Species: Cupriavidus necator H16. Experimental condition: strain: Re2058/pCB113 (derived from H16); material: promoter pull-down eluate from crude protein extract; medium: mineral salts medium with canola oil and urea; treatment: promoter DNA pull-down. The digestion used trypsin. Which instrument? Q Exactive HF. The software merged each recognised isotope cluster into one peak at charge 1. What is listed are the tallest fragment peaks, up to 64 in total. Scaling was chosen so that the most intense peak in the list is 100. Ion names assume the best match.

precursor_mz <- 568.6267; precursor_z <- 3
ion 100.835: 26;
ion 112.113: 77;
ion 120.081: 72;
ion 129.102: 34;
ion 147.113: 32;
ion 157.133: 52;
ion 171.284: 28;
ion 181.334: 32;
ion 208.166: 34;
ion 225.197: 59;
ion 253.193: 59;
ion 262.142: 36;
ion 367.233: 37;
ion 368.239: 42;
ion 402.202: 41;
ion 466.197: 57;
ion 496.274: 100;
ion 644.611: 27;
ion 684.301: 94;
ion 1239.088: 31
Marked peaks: 147.113 y1; 262.142 y2; 466.197 y4; 684.301 y6; 253.193 b2; 367.233 b3; 496.274 b4; 129.102 y1-H2O; 402.202 y4-CH4SO; 112.113 a1; 225.197 a2; 120.081 immonium F
Proposed peptide: [+26.0157]-IINEPTAAALAFGM[+15.9949]DK
Estimated probability: 0.40
Other candidates: anything else, 0.60
Measured neutral mass: 1702.858 Da